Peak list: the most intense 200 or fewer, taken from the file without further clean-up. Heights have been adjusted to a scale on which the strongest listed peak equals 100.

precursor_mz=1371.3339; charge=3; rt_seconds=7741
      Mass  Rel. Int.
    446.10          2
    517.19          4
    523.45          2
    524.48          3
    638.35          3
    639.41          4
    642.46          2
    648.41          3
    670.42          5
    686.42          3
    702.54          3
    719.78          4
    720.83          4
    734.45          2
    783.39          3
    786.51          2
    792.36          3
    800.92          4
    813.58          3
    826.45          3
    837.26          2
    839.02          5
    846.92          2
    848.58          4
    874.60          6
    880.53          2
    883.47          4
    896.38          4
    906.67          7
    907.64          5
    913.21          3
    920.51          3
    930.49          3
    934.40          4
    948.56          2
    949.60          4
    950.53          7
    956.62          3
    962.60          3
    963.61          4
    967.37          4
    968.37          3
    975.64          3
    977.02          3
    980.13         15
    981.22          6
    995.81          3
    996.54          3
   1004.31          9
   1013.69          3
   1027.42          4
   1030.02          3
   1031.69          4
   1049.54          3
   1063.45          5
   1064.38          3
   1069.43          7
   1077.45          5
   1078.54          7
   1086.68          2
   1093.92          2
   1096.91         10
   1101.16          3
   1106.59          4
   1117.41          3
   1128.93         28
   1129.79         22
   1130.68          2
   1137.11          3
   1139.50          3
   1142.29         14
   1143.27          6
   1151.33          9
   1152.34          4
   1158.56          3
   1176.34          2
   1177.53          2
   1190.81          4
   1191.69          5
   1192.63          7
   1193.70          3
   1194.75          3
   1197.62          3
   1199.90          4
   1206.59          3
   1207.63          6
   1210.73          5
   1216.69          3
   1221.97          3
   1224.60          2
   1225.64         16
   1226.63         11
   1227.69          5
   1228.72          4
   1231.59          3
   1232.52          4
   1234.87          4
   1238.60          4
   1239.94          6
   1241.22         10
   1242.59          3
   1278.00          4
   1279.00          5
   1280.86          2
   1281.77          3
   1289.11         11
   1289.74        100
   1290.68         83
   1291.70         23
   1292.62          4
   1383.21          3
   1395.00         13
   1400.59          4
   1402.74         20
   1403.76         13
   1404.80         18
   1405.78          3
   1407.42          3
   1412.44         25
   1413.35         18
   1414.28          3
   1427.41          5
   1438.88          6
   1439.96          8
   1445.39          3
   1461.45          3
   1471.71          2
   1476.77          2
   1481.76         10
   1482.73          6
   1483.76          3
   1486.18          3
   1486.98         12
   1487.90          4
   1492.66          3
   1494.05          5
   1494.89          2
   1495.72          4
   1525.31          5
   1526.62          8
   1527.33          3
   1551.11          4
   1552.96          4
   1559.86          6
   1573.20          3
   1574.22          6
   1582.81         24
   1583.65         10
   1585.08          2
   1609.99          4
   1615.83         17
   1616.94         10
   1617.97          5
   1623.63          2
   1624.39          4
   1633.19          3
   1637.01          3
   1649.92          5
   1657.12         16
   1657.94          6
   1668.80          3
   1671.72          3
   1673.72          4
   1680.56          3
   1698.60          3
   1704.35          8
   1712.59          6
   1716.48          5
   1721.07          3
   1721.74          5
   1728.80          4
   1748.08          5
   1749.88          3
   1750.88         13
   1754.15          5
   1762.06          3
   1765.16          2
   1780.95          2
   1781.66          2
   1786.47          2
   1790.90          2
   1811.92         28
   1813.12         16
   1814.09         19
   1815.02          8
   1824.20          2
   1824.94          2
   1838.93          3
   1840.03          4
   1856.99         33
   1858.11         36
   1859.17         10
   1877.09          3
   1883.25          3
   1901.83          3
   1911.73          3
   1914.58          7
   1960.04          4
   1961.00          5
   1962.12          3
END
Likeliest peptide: GTLTNGEQFDSSYDRGQPAEFPVGGVIPGWTEALQLM(ox)K
Confidence in the match: 90%
Formula: C182H275N47O60S
Precursor error: +4.0 ppm
Share of listed intensity explained: 36%
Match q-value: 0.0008
Measured neutral mass: 4110.980 Da
Marked peaks: [(648.41, "y5"), (948.56, "b9"), (949.60, "y8"), (980.13, "y18++"), (1004.31, "b19-H2O++ or b19-NH3++"), (1063.45, "b10"), (1064.38, "b10 iso1"), (1128.93, "y21++"), (1142.29, "b21-H2O++"), (1151.33, "b21++"), (1289.74, "y11"), (1290.68, "y11 iso1"), (1400.59, "b13"), (1402.74, "y12"), (1403.76, "y12 iso1"), (1412.44, "b27++"), (1481.76, "y27++"), (1615.83, "y15"), (1616.94, "y15 iso1"), (1671.72, "b15"), (1728.80, "b16"), (1811.92, "y17"), (1856.99, "b17"), (1858.11, "b17 iso1")]

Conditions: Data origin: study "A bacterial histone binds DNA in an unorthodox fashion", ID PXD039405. Recorded for this sample: organism: Bdellovibrio bacteriovorus; material: cells; extract: sucrose gradient top fraction (soluble cytosolic proteins); method: LTQ Orbitrap Velos, CID, 120 min stepped gradient. Cleavage enzyme: trypsin. MS/MS fragmentation: CID. Fragment tolerance: 0.5 m/z.